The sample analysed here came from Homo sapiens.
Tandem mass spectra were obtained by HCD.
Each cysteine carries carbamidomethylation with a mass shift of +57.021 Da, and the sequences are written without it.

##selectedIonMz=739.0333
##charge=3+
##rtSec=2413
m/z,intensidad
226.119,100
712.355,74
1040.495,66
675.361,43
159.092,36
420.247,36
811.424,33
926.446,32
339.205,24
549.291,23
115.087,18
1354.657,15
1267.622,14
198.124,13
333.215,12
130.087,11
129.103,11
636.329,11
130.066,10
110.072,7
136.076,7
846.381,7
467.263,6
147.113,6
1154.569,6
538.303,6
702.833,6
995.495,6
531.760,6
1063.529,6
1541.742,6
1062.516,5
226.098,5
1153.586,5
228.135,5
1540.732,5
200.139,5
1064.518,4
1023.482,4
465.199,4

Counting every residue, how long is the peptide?
Length: 19 residues.

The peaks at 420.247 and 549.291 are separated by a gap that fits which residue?
The interval measures 129.044 and matches glutamate (E), residue mass 129.043.

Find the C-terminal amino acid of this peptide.
K = lysine.

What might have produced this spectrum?
PQIQAHWSNINDVYESSVK - 99%

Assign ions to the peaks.
y1 (147.113), y3 (333.215), y4 (420.247), y5 (549.291), y6 (712.355), y7 (811.424), y8 (926.446), y9 (1040.495), y10 (1153.586), y11 (1267.622), y12 (1354.657), y13 (1540.732), y17²⁺ (995.495), b2 (226.119), b3 (339.205), b4 (467.263), b5 (538.303), b6 (675.361), b9 (1062.516), b9²⁺ (531.760), b12²⁺ (702.833), y1-H2O (129.103), y1-NH3 (130.087), a2 (198.124), int(NI-CO) (200.139), int(NI) (228.135), immonium H (110.072), immonium Y (136.076), immonium W (159.092), b9+i (1063.529), y13+i (1541.742)

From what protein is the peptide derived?
Mediator of RNA polymerase II transcription subunit 17 (MED17, Q9NVC6), residues 458 to 476.

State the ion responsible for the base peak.
m/z: 226.119 | Ion: b2 | Description: the first 2 residues (PQ), charge 1+